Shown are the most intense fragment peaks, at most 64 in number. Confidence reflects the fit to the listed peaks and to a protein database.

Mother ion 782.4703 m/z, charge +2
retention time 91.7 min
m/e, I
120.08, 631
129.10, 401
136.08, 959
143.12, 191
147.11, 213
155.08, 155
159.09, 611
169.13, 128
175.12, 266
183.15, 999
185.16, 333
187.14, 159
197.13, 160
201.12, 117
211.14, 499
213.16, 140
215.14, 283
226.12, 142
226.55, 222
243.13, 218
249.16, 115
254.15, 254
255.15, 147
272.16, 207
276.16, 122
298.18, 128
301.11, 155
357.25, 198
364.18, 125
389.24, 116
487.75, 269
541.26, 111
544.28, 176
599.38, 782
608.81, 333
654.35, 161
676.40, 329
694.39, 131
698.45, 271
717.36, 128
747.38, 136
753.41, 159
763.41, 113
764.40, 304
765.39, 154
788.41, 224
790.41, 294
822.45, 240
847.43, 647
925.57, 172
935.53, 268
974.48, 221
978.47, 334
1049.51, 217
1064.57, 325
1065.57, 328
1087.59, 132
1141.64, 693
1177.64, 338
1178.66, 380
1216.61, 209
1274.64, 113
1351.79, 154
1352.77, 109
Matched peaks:
147.11	y1 +K
276.16	y2 +E
389.24	y3 +L
599.38	y5 +PL
698.45	y6 +V
925.57	y8 +NI
1141.64	y10 +SE
1351.79	y12 +PI
676.40	y12²⁺
213.16	b2 +LV
753.41	b7
129.10	y1-H2O
185.16	a2
298.18	internal-PIS
541.26	internal-PISEN
654.35	internal-PISENI
Putative IDs:
1. LVPISENIVPLLEK	firm, 99%
Modified residues: none | Molecular formula: C73H126N16O21 | Explained intensity: 25% | Bond coverage: 9 of 13 | Source protein: Site-specific recombinase XerD (Ferpe_1361, H9UD44) | Species: Fervidobacterium pennivorans | Observed mass: 1562.926 Da | Order taken from the database: L1-V2, P3-I4, S5-E6, P10-L11
Likely interfering peptide: LTGIIEIQFGTTIR, 2+, precursor 781.45. Ions: y1 175.12, b2 215.14, b3 272.16, y6 694.39, y7 822.45, y8 935.53, y9 1064.57

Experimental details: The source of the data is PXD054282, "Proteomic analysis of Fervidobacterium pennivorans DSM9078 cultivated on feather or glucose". The material is from Fervidobacterium pennivorans DSM 9078. Conditions of this sample: strain: DSM 9078; genome: CP003260. The peptides come from proteins digested with trypsin. Acquisition was done on Orbitrap Exploris 480.